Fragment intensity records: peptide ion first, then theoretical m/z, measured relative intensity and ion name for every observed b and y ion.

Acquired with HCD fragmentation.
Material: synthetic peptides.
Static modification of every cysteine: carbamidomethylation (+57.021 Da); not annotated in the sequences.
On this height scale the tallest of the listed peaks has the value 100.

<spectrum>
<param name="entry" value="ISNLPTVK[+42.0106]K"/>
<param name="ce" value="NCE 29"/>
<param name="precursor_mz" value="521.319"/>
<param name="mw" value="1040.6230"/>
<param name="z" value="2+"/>
<peak_mz>147.113 201.123 307.697 315.166 317.218 416.287 428.250 517.334 614.387 727.471 841.514 928.546</peak_mz>
<y>19 16 3 36 20 4 9 2 100 8 14 20</y>
<annotation>"y1" "b2" "y5²⁺" "b3" "y2" "y3" "b4" "y4" "y5" "y6" "y7" "y8"</annotation>
</spectrum>

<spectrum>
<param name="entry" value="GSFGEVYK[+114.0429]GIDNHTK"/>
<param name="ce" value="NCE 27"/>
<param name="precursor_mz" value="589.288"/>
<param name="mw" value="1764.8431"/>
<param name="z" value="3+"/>
<peak_mz>145.061 147.113 248.160 292.129 349.151 364.190 385.219 392.701 478.193 499.262 513.770 595.302 614.289 644.836 709.357 727.373 737.868 784.395 811.402 1026.533 1039.484 1189.596 1288.664</peak_mz>
<y>10 5 6 2 3 2 3 4 2 9 17 35 19 46 22 7 100 46 43 9 2 6 2</y>
<annotation>"b2" "y1" "y2" "b3" "b4" "y6²⁺" "y3" "y7²⁺" "b5" "y4" "y8²⁺" "y9²⁺" "y5" "y10²⁺" "y11²⁺" "y6" "y12²⁺" "y7" "y13²⁺" "y8" "b9" "y9" "y10"</annotation>
</spectrum>

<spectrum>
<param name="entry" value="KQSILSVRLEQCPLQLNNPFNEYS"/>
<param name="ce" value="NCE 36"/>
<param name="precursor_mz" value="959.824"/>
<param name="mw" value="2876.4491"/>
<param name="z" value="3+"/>
<peak_mz>106.050 257.161 269.113 344.193 456.785 457.277 512.199 570.361 577.848 641.878 657.393 721.893 756.320 770.419 826.961 870.363 890.991 912.562 947.533 1004.554 1061.576 1154.689 1183.636 1282.748 1442.778</peak_mz>
<y>15 26 82 14 8 20 5 19 7 24 8 78 55 26 80 7 100 8 46 38 61 14 9 11 8</y>
<annotation>"y1" "b2" "y2" "b3" "b8²⁺" "b4" "y4" "b5" "b10²⁺" "b11²⁺" "b6" "b12²⁺" "y6" "b13²⁺" "b14²⁺" "y7" "b15²⁺" "b8" "b16²⁺" "b17²⁺" "b18²⁺" "b10" "b20²⁺" "b11" "b12"</annotation>
</spectrum>

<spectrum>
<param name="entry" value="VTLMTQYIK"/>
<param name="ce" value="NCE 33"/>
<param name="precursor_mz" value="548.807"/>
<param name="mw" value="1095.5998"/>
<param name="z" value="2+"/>
<peak_mz>147.113 201.123 260.197 314.207 392.207 423.260 551.319 652.366 783.407 896.491 997.539</peak_mz>
<y>20 46 13 2 2 31 16 76 100 97 47</y>
<annotation>"y1" "b2" "y2" "b3" "y6²⁺" "y3" "y4" "y5" "y6" "y7" "y8"</annotation>
</spectrum>

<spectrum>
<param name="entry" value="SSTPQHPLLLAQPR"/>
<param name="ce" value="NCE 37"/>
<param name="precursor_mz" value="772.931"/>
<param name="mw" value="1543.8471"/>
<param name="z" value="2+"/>
<peak_mz>175.071 175.119 272.172 276.119 400.230 454.290 471.267 501.230 522.819 584.352 635.375 638.289 697.436 810.520 907.572 961.510 1044.631 1172.690 1269.743</peak_mz>
<y>2 3 6 2 2 2 6 2 5 7 3 4 8 7 100 1 17 4 8</y>
<annotation>"b2" "y1" "y2" "b3" "y3" "y8²⁺" "y4" "b5" "y9²⁺" "y5" "y11²⁺" "b6" "y6" "y7" "y8" "b9" "y9" "y10" "y11"</annotation>
</spectrum>

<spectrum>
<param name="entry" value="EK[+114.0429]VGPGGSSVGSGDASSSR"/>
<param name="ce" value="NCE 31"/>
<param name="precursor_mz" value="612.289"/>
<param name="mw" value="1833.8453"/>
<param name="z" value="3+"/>
<peak_mz>262.151 349.183 370.190 372.188 383.670 412.181 413.706 436.215 457.222 461.715 471.256 507.252 528.278 622.279 654.295 664.807 679.301 682.352 682.805 732.340 739.373 766.333 823.354 826.405 913.437 922.422 1009.454 1012.506 1069.527</peak_mz>
<y>1 3 2 4 2 2 1 11 3 3 6 18 2 11 4 2 28 2 3 2 4 25 100 4 13 9 3 3 1</y>
<annotation>"y2" "y3" "b7²⁺" "b2" "y8²⁺" "y9²⁺" "b8²⁺" "y4" "b9²⁺" "y10²⁺" "b3" "y5" "b4" "y6" "y15²⁺" "b14²⁺" "y7" "b6" "y16²⁺" "y17²⁺" "b7" "y8" "y9" "b8" "b9" "y10" "y11" "b10" "b11"</annotation>
</spectrum>

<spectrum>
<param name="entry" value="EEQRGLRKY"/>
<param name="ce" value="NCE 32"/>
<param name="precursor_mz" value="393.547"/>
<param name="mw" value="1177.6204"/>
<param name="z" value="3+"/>
<peak_mz>182.081 310.176 396.746 435.233 460.775 466.277 499.281 525.296 636.383</peak_mz>
<y>32 5 31 32 69 12 100 46 14</y>
<annotation>"y1" "y2" "y6²⁺" "b7²⁺" "y7²⁺" "y3" "b8²⁺" "y8²⁺" "y5"</annotation>
</spectrum>

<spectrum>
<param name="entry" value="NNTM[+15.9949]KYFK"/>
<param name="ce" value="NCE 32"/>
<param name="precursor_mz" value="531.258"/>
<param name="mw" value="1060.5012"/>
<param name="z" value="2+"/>
<peak_mz>147.113 229.093 294.181 330.141 417.215 457.245 474.236 585.340 732.375 768.334 833.423 915.403 947.466</peak_mz>
<y>100 41 65 9 16 36 49 16 17 10 45 9 10</y>
<annotation>"y1" "b2" "y2" "b3" "y6²⁺" "y3" "y7²⁺" "y4" "y5" "b6" "y6" "b7" "y7"</annotation>
</spectrum>

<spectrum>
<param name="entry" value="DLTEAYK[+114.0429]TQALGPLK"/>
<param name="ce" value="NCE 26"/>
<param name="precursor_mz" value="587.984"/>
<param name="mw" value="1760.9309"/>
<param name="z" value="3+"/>
<peak_mz>147.113 229.118 330.166 357.250 363.729 414.271 459.209 468.227 518.751 527.355 530.246 535.322 582.780 598.392 616.854 618.299 652.372 693.309 716.893 726.451 767.417 827.499 935.447 1036.495 1069.636 1232.700 1235.590 1303.737</peak_mz>
<y>6 33 11 6 1 26 5 1 2 19 6 13 1 31 27 3 33 4 23 14 100 26 2 1 6 2 1 2</y>
<annotation>"y1" "b2" "b3" "y3" "y7²⁺" "y4" "b4" "b7²⁺" "b8²⁺" "y5" "b5" "y9²⁺" "b9²⁺" "y6" "y10²⁺" "b10²⁺" "y11²⁺" "b6" "y12²⁺" "y7" "y13²⁺" "y8" "b7" "b8" "y9" "y10" "b10" "y11"</annotation>
</spectrum>

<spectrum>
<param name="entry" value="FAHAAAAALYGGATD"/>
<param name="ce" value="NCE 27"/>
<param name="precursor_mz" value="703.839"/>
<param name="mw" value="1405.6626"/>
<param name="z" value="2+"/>
<peak_mz>134.045 235.092 306.130 356.172 412.724 420.173 427.209 494.256 498.246 522.767 551.277 569.283 583.236 586.796 637.320 640.320 696.320 711.357 824.441 909.431 987.505 1044.526 1101.548 1172.585</peak_mz>
<y>9 100 5 13 13 17 11 22 11 19 31 21 24 12 24 33 7 71 86 5 36 19 28 30</y>
<annotation>"y1" "y2" "y3" "b3" "b9²⁺" "y5" "b4" "b10²⁺" "b5" "b11²⁺" "b12²⁺" "b6" "y6" "b13²⁺" "b14²⁺" "b7" "y7" "b8" "b9" "y10" "b10" "b11" "b12" "b13"</annotation>
</spectrum>

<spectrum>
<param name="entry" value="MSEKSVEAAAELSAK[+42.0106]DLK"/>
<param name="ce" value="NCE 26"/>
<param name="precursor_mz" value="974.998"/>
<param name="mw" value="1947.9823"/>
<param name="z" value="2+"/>
<peak_mz>260.197 375.224 476.217 545.329 563.249 616.366 662.318 703.398 791.360 801.441 816.483 862.398 865.962 933.435 945.525 1004.472 1016.562 1087.599 1158.636 1287.679 1386.747 1473.780 1689.800</peak_mz>
<y>20 15 17 15 16 13 16 34 34 40 13 16 19 36 19 12 59 58 78 93 45 100 14</y>
<annotation>"y2" "y3" "b4" "y4" "b5" "y5" "b6" "y6" "b7" "y15²⁺" "y7" "b8" "y16²⁺" "b9" "y8" "b10" "y9" "y10" "y11" "y12" "y13" "y14" "b16"</annotation>
</spectrum>

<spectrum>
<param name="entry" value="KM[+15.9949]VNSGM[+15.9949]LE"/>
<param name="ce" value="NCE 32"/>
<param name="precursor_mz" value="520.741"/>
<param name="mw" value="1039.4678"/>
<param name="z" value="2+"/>
<peak_mz>148.060 261.145 276.138 288.644 317.155 375.206 390.673 408.180 489.249 576.281 633.302 780.338 893.422</peak_mz>
<y>70 79 6 5 28 8 24 3 16 6 90 100 16</y>
<annotation>"y1" "y2" "b2" "b5²⁺" "b6²⁺" "b3" "b7²⁺" "y3" "b4" "b5" "b6" "b7" "b8"</annotation>
</spectrum>

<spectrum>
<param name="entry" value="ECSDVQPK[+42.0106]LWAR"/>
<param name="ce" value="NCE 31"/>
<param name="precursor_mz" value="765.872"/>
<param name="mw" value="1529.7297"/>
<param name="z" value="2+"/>
<peak_mz>175.119 246.156 290.081 406.742 432.235 492.139 545.319 591.208 715.425 812.478 940.536 1039.605 1154.632 1241.664</peak_mz>
<y>4 5 7 5 10 4 7 3 3 100 37 12 8 23</y>
<annotation>"y1" "y2" "b2" "y6²⁺" "y3" "b4" "y4" "b5" "y5" "y6" "y7" "y8" "y9" "y10"</annotation>
</spectrum>